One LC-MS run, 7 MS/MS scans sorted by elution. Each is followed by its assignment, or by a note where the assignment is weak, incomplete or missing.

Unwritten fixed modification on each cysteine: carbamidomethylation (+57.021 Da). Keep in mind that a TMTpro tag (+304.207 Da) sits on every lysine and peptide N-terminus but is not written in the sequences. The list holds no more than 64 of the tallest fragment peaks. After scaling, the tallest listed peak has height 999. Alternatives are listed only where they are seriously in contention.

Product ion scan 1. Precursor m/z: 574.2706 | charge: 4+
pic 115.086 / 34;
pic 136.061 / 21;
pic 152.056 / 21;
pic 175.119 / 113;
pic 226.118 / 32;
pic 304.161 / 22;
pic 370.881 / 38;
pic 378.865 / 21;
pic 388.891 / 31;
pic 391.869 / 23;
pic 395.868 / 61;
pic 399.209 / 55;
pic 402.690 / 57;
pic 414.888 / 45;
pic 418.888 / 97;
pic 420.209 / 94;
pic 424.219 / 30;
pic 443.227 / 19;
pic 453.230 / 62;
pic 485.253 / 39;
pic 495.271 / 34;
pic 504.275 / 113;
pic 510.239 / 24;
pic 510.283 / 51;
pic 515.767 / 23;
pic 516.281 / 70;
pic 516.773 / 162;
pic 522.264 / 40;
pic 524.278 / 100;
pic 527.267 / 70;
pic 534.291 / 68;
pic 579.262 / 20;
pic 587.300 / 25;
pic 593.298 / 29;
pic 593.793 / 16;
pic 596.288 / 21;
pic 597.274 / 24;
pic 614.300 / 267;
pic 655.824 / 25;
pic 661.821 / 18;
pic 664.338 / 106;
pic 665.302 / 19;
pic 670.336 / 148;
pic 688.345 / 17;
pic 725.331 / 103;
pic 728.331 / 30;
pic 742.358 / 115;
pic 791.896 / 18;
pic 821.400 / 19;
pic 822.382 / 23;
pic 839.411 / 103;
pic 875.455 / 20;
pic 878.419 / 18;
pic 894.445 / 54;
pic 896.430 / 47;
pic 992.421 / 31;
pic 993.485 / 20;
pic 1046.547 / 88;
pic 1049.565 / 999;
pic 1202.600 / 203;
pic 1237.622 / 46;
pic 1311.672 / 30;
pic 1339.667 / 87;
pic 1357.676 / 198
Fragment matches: {"y1+ +R": 175.119, "y3+ +SH": 399.209, "y4+ +Q": 527.267, "y5+ +S": 614.300, "y6+ +Q": 742.358, "y7+ +P": 839.411, "y7++": 420.209, "y8+ +G": 896.430, "y9+ +P": 993.485, "b6++": 524.278, "b7+++ +S": 378.865, "b10++ +S(+79.97)PG": 728.331, "y4-NH3+": 510.239, "y5-H2O+": 596.288, "y5-NH3+": 597.274, "y6-NH3+": 725.331, "y7-H2O+": 821.400, "y7-NH3+": 822.382, "y8-H2O+": 878.419, "b6-NH3++": 515.767, "b10-H3PO4+": 1357.676, "b12-H3PO4++": 791.896, "internal-PQSQSH": 665.302}
ID: RGREEDSS(+79.97)PGPQSQSHR
Est. probability: 65%
Other contenders: RGREEDS(+79.97)SPGPQSQSHR 30%
Positional isomers that this scan does not fully resolve.

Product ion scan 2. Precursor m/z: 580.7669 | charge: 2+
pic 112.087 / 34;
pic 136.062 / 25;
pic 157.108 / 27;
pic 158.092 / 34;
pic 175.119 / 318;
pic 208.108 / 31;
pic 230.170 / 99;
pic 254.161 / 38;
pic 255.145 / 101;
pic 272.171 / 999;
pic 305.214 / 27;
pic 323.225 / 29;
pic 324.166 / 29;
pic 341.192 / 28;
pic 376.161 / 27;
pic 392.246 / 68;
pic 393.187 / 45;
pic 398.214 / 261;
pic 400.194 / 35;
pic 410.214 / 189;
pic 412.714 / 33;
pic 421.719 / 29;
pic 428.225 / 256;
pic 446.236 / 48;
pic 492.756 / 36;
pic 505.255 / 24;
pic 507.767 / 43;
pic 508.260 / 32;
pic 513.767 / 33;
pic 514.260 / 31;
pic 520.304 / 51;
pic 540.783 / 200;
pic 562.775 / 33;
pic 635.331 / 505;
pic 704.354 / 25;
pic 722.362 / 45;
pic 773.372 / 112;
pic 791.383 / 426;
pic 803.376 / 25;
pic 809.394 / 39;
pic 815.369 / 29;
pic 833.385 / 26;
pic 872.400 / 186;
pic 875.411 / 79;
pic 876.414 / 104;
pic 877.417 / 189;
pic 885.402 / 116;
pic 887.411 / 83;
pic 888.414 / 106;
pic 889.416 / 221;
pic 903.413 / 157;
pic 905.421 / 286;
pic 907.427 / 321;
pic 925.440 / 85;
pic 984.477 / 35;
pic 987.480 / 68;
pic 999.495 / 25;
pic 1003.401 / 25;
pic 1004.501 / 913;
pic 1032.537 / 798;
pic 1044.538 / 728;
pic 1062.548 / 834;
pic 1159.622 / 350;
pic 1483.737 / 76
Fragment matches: {"y1+ +R": 175.119, "y2+ +P": 272.171, "b1+ +S": 392.246, "b2+ +Q": 520.304, "b3+ +D": 635.331, "b4+ +S": 722.362, "y1-H2O+": 157.108, "y1-NH3+": 158.092, "y2-H2O+": 254.161, "y2-NH3+": 255.145, "y3-H3PO4+": 341.192, "y4-H3PO4+": 428.225, "b4-H2O+": 704.354, "b5-H3PO4+": 791.383, "imm. R-NH3": 112.087, "tag ion": 305.214}
ID: SQDSS(+79.97)PR
Est. probability: 99%
Chemical formula: C37[13C]7H75N12[15N]2O20P
Calculated mass: 1159.5195 Da

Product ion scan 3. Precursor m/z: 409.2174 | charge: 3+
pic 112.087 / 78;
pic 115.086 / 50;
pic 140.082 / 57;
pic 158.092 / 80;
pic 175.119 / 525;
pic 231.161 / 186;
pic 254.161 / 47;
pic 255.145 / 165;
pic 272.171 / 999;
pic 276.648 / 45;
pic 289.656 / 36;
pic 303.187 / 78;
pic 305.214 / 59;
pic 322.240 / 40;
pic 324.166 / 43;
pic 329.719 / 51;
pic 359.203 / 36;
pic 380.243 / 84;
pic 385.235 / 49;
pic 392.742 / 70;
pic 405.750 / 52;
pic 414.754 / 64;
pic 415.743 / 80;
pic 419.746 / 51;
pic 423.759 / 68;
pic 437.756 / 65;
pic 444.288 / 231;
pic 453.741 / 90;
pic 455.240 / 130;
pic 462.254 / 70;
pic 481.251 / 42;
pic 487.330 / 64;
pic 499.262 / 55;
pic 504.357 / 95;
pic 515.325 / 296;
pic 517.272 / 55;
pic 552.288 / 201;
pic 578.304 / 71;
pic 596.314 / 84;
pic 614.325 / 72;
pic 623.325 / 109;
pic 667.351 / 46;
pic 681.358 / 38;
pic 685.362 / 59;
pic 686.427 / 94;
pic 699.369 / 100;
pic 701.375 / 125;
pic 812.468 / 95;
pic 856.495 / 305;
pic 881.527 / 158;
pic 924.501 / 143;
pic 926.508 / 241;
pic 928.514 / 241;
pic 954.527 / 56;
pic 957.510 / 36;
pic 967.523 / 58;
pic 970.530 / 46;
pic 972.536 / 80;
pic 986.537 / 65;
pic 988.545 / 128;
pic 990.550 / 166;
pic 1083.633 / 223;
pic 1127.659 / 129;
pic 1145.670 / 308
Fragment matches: {"y1+ +R": 175.119, "y2+ +P": 272.171, "y3+ +S": 359.203, "b1++ +R": 231.161, "b4+ +APG": 686.427, "y1-NH3+": 158.092, "y2-H2O+": 254.161, "y2-NH3+": 255.145, "y5-H3PO4+": 499.262, "y6-H3PO4+": 596.314, "y7-H3PO4+": 667.351, "b2-NH3+": 515.325, "b5-H3PO4++": 385.235, "b6-H3PO4+": 856.495, "a2+": 504.357, "imm. R-NH3": 112.087, "tag ion": 305.214}
ID: RAPGT(+79.97)SPR
Est. probability: 65%
Other contenders: RAPGTS(+79.97)PR 35%
Positional isomers that this scan does not fully resolve.
Taxon: Mus musculus

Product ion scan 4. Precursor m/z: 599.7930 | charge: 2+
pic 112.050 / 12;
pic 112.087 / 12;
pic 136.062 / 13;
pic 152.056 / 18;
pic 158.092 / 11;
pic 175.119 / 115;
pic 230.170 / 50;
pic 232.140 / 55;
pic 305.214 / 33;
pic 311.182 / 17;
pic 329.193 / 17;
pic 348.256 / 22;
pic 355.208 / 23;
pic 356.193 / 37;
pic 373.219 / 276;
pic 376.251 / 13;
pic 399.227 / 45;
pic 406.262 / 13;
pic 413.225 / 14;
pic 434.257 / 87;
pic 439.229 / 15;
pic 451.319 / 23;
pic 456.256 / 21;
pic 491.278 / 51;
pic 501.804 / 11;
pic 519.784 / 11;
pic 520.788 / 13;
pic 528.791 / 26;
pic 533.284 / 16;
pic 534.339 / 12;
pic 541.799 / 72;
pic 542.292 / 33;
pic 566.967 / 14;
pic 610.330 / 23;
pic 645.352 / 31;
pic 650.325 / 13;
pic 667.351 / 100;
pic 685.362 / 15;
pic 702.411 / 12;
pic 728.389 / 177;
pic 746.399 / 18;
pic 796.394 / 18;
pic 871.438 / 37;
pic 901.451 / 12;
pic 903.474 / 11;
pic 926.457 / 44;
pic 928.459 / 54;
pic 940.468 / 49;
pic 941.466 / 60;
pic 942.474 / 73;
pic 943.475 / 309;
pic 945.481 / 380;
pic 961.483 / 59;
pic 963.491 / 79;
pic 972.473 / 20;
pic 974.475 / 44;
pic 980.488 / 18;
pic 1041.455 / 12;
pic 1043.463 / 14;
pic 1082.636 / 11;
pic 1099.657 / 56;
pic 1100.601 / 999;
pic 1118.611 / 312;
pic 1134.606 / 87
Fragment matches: {"y1+ +R": 175.119, "y3+ +PT": 373.219, "b1+ +E": 434.257, "b2+ +G": 491.278, "b4+ +PG": 645.352, "y1-NH3+": 158.092, "y3-H2O+": 355.208, "y3-NH3+": 356.193, "y4-H3PO4+": 456.256, "y6-H3PO4+": 610.330, "y7-H3PO4+": 667.351, "b5-H3PO4+": 728.389, "a1+": 406.262, "imm. R-NH3": 112.087, "tag ion": 305.214}
ID: EGPGT(+79.97)PTR
Est. probability: 99%
Chemical formula: C41[13C]7H81N12[15N]2O19P
Calculated mass: 1197.5716 Da
Taxon: Mus musculus

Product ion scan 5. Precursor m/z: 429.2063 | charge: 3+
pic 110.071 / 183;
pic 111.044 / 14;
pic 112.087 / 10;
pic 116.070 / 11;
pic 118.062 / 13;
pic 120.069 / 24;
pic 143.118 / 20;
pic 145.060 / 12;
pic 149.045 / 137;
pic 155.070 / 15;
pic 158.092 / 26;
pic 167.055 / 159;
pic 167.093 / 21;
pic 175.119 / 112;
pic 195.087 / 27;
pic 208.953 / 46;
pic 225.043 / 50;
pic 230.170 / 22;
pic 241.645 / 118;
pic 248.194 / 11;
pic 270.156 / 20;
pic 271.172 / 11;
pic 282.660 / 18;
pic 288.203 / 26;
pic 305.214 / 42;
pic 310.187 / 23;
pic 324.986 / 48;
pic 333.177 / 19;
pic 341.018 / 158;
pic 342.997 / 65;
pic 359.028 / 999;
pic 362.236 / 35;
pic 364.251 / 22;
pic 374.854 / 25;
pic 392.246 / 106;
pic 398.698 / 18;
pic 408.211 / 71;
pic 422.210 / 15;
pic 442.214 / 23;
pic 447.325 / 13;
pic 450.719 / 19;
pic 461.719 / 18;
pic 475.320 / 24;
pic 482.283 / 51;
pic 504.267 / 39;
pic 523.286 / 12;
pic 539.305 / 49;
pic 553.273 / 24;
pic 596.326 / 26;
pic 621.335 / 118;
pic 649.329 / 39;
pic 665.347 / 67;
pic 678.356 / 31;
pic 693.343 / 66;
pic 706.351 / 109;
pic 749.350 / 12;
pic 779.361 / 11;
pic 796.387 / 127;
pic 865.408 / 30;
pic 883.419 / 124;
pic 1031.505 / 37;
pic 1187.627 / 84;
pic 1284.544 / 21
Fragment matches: {"y1+ +R": 175.119, "y2+ +L": 288.203, "y4+ +HG": 482.283, "y4++": 241.645, "y5+ +G": 539.305, "y5++": 270.156, "y6+ +G": 596.326, "b1+ +S": 392.246, "b2+ +M": 523.286, "y1-NH3+": 158.092, "y7-H3PO4+": 665.347, "y7-H3PO4++": 333.177, "y8-H3PO4+": 796.387, "y8-H3PO4++": 398.698, "b4-H3PO4+": 649.329, "b5-H3PO4+": 706.351, "b6-H3PO4++": 422.210, "b7-H3PO4++": 450.719, "a1+": 364.251, "imm. H": 110.071, "imm. R-NH3": 112.087, "tag ion": 305.214}
ID: SMS(+79.97)GGHGLR
Est. probability: 99%
Chemical formula: C43[13C]7H86N15[15N]2O18PS
Calculated mass: 1284.5971 Da
Taxon: Mus musculus

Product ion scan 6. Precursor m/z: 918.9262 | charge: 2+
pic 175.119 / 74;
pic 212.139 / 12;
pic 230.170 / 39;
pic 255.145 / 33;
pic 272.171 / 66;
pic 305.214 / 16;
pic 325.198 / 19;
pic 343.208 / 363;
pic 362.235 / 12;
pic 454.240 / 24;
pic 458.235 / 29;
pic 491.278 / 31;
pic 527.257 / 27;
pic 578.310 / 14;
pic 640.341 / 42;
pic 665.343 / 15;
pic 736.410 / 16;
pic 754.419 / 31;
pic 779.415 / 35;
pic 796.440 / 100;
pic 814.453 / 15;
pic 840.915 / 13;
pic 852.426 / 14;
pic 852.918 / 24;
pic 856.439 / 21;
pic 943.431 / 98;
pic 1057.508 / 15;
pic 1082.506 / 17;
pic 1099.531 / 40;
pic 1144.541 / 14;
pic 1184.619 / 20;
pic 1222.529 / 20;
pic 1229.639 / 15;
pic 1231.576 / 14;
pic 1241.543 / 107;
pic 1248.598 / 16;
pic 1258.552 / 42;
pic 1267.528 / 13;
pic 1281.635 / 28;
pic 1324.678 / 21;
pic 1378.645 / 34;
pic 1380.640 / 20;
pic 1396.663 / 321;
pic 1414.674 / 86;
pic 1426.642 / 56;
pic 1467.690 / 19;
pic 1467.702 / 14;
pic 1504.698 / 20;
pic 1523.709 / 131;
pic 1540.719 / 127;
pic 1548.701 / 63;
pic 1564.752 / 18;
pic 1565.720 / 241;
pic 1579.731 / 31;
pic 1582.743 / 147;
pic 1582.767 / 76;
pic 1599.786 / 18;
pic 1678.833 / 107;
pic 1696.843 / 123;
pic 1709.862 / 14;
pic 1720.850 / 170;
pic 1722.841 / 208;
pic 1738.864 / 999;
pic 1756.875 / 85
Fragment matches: {"y1+ +R": 175.119, "y2+ +P": 272.171, "y3+ +A": 343.208, "y4+ +D": 458.235, "b1+ +G": 362.235, "b2+ +E": 491.278, "b3+ +S": 578.310, "b4+ +S": 665.343, "b6+ +YD": 943.431, "b7+ +R": 1099.531, "y2-NH3+": 255.145, "y3-H2O+": 325.198, "y5-H3PO4+": 527.257, "y6-H3PO4+": 640.341, "y7-H3PO4+": 796.440, "y11-H3PO4+": 1248.598, "b7-NH3+": 1082.506, "b9-H3PO4+": 1281.635, "b10-H3PO4+": 1396.663, "b11-H3PO4+": 1467.702, "b12-H3PO4+": 1564.752, "tag ion": 305.214}
ID: GESSYDRLS(+79.97)DAPR
Est. probability: 99%
Chemical formula: C67[13C]7H119N20[15N]2O30P
Calculated mass: 1835.8376 Da
Taxon: Mus musculus

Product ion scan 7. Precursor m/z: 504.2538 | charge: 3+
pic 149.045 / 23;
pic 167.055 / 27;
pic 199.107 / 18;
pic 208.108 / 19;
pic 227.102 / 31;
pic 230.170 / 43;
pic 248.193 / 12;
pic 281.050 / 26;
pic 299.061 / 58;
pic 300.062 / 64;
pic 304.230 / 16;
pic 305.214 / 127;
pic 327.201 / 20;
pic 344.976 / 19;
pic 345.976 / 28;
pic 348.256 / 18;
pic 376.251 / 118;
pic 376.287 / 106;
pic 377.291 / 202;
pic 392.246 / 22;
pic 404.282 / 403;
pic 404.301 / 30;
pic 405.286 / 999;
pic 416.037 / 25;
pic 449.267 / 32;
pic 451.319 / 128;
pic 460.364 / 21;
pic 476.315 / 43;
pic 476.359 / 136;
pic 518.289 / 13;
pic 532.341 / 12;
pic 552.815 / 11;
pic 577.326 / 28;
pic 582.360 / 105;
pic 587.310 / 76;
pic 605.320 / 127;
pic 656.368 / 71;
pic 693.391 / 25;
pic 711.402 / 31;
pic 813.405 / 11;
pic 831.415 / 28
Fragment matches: {"y1+ +K": 451.319, "y2+ +M": 582.360, "y3+ +E": 711.402, "b1+ +S": 392.246, "b2+ +G": 449.267, "y3-H2O+": 693.391, "b3-H2O+": 518.289, "b4-H3PO4+": 605.320, "b6-H3PO4+": 831.415, "tag ion": 305.214}
ID: SGSS(+79.97)PEMK
Est. probability: 60%
Other contenders: SGS(+79.97)SPEMK 35%
Positional isomers that this scan does not fully resolve.
Taxon: Mus musculus

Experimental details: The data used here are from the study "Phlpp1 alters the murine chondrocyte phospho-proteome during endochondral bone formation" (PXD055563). This one is from Mus musculus. Sample details: material: chondrocytes; extract: phosphopeptide enriched (Fe-NTA); fraction: 04. Protease: trypsin. Instrument | Orbitrap Fusion Lumos.